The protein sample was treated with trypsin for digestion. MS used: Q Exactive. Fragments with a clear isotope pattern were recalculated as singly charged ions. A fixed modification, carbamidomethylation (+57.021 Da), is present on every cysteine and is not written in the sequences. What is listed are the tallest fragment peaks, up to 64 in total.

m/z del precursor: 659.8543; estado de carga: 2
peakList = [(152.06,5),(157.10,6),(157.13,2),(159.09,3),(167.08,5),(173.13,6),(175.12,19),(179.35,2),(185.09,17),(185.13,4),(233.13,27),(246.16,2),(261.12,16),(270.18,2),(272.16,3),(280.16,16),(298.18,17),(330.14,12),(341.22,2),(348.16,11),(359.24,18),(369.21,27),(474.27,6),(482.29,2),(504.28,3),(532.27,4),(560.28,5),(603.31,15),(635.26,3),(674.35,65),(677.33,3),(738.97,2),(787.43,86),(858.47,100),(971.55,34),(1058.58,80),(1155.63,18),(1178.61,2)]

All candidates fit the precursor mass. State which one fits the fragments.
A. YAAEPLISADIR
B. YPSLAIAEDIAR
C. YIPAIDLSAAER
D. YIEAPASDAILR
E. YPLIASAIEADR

B, YPSLAIAEDIAR.

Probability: 0.99
Peak labels:
175.12 → y1
246.16 → y2
359.24 → y3
474.27 → y4
603.31 → y5
674.35 → y6
787.43 → y7
858.47 → y8
971.55 → y9
1058.58 → y10
1155.63 → y11
261.12 → b2
348.16 → b3
532.27 → b5
330.14 → b3-H2O
233.13 → a2
504.28 → a5
157.10 → internal PS-CO
157.13 → internal LA-CO
167.08 → internal PS-H2O
185.09 → internal PS
185.13 → internal LA
272.16 → internal SLA
280.16 → internal PSL-H2O
298.18 → internal PSL
369.21 → internal PSLA
482.29 → internal PSLAI